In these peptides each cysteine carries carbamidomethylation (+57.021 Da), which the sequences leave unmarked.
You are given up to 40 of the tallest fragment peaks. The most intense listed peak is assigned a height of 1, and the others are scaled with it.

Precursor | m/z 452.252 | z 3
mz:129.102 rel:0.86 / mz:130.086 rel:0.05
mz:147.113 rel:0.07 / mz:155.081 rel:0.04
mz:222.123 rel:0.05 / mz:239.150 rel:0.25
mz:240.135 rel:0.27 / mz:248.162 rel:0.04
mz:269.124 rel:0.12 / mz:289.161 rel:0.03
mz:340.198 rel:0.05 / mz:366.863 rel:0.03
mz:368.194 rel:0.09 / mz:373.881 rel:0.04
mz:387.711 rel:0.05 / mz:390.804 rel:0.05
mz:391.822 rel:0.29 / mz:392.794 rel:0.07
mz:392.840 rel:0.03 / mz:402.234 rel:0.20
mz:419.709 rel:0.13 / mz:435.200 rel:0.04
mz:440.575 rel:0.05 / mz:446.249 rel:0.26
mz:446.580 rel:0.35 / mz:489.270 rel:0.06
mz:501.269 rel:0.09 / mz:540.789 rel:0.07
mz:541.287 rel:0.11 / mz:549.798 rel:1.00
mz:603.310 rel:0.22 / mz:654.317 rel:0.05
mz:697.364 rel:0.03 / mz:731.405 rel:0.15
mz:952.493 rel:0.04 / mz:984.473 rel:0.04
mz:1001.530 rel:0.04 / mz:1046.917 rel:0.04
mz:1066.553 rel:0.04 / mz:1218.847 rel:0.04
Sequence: QKPGNVKNSPGTK (prob. 99%)
Formula: C57H99N19O19 | Calculated monoisotopic mass: 1353.7365 Da | Share of listed intensity explained: 78% | Backbone bonds with an ion: 8 of 12 | Taxon: Homo sapiens | Precursor neutral mass: 1353.734 Da
Annotation: y1-H2O = 129.102; y1-NH3 = 130.086; y1 = 147.113; internal PG = 155.081; b2-H2O = 239.150; b2-NH3 = 240.135; y2 = 248.162; internal PGN = 269.124; internal PGNV = 368.194; y4 = 402.234; precursor-H2O+++ = 446.249; precursor-NH3+++ = 446.580; y5 = 489.270; y10++ = 501.269; y11-H2O++ = 540.789; y11-NH3++ = 541.287; y11++ = 549.798; y6 = 603.310; y7 = 731.405; y10 = 1001.530

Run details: Derived from Homo sapiens. Fragmentation technique: HCD.